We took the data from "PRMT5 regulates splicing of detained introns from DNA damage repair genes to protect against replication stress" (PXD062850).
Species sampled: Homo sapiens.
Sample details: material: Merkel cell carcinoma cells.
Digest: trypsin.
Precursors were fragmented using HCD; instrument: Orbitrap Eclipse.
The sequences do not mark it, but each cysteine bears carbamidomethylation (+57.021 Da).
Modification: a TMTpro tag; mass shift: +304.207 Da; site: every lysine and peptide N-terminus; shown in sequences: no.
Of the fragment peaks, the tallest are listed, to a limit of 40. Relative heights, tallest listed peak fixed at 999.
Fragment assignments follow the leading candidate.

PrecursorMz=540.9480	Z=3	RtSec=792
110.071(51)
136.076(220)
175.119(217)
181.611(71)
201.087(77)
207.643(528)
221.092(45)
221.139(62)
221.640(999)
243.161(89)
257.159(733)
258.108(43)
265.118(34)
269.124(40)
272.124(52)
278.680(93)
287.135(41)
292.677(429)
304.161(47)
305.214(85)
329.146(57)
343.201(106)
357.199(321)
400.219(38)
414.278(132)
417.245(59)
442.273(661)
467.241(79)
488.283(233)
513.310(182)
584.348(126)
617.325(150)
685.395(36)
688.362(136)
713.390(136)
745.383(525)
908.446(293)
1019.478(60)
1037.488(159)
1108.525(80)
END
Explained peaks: y1 at 175.119, y2 at 304.161, y3 at 417.245, y4 at 488.283, y5 at 617.325, y6 at 688.362, y7 at 745.383, y8 at 908.446, y9 at 1037.488, y10 at 1108.525, b1 at 442.273, b1^2 at 221.640, b2 at 513.310, b2^2 at 257.159, b3 at 584.348, b3^2 at 292.677, b4 at 713.390, b4^2 at 357.199, b6^2 at 467.241, y2-NH3 at 287.135, y3-NH3 at 400.219, y9-H2O at 1019.478, a1 at 414.278, a4 at 685.395, int. AE at 201.087, int. YG at 221.092, int. GAE at 258.108, int. AAE at 272.124, int. GAEA at 329.146, H immonium at 110.071, Y immonium at 136.076, whole tag at 305.214
Leading candidate: HAAEYGAEALER
How sure: 99%
Elemental formula: C64[13C]7H110N18[15N]2O23
Mass error: -0.4 ppm
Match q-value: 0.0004
Species: Bos taurus